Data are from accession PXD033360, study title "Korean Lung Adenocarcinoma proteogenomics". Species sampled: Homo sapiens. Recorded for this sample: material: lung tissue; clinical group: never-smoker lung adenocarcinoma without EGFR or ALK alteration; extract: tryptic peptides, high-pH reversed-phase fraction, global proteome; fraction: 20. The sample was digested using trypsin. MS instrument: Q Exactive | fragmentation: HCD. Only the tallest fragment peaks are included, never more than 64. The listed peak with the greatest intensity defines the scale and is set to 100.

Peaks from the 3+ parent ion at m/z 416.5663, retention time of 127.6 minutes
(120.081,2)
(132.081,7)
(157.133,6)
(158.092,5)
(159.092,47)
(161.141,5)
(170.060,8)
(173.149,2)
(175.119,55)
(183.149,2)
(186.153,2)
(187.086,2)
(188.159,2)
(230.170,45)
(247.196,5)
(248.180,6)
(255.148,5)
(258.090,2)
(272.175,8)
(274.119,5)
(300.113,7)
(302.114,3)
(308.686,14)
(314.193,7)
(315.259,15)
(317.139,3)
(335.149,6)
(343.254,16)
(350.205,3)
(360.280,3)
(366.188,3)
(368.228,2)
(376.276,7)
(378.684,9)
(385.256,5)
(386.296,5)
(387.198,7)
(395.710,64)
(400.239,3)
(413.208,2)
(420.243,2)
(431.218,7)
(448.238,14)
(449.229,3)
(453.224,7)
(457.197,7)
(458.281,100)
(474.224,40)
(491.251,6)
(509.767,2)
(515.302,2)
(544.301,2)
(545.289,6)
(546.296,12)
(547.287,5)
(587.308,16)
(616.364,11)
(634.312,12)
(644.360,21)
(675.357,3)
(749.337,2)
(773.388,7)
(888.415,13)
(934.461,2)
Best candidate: [+229.1629]-LDWIC[+57.0215]RR
Assignment confidence: 60%
Also possible: [+229.1629]-IDWIC[+57.0215]RR, probability 35%
Measured neutral mass: 1246.677 Da
Peak assignments (first sequence): 175.119 y_1; 491.251 y_3; 395.710 y_5²⁺; 453.224 y_6²⁺; 343.254 b_1; 458.281 b_2; 644.360 b_3; 158.092 y_1-NH3; 314.193 y_2-NH3; 474.224 y_3-NH3; 587.308 y_4-NH3; 773.388 y_5-NH3; 387.198 y_5-NH3²⁺; 888.415 y_6-NH3; 315.259 a_1; 616.364 a_3; 274.119 internal IC[+57.0215]; 302.114 internal DW; 317.139 internal C[+57.0215]R; 159.092 imm W; 230.170 intact tag